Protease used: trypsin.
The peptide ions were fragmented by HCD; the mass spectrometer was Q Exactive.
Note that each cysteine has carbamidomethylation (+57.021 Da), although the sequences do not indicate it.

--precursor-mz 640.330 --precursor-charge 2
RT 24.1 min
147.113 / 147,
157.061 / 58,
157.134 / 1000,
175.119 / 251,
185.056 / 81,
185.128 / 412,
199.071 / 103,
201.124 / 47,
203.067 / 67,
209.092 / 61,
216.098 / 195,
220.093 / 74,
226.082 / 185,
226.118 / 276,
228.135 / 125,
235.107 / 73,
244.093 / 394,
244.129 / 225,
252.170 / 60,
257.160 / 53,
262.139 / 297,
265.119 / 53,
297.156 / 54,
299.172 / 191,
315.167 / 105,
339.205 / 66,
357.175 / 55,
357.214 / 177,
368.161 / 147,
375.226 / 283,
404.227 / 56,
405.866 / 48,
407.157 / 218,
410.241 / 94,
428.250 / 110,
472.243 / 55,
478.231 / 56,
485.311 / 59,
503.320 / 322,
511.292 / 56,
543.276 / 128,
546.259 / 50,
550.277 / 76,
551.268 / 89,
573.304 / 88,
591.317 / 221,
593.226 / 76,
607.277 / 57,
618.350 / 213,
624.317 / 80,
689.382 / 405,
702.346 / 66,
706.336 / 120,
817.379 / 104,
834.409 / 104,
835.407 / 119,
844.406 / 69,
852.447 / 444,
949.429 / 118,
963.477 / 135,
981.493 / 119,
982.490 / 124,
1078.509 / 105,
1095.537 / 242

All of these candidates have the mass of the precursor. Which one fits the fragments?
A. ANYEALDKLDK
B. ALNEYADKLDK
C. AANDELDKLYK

Option B, ALNEYADKLDK. Per candidate, the matched b and y ions number 5 for A, 11 for B and 1 for C.

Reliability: firm
Assignments: y1 = 147.113, y2 = 262.139, y3 = 375.226, y4 = 503.320, y5 = 618.350, y6 = 689.382, y7 = 852.447, y8 = 981.493, y9 = 1095.537, b2 = 185.128, b3 = 299.172, y2-H2O = 244.129, y3-H2O = 357.214, y4-H2O = 485.311, y7-NH3 = 835.407, y8-H2O = 963.477, y9-NH3 = 1078.509, a2 = 157.134, int NE-CO = 216.098, int NE-H2O = 226.082, int LN = 228.135, int YA = 235.107, int NE = 244.093, int ADK = 315.167, int LNE = 357.175, int NEY = 407.157, int ADKL = 428.250, int DKLD = 472.243, int YADK = 478.231, y8 isotope = 982.490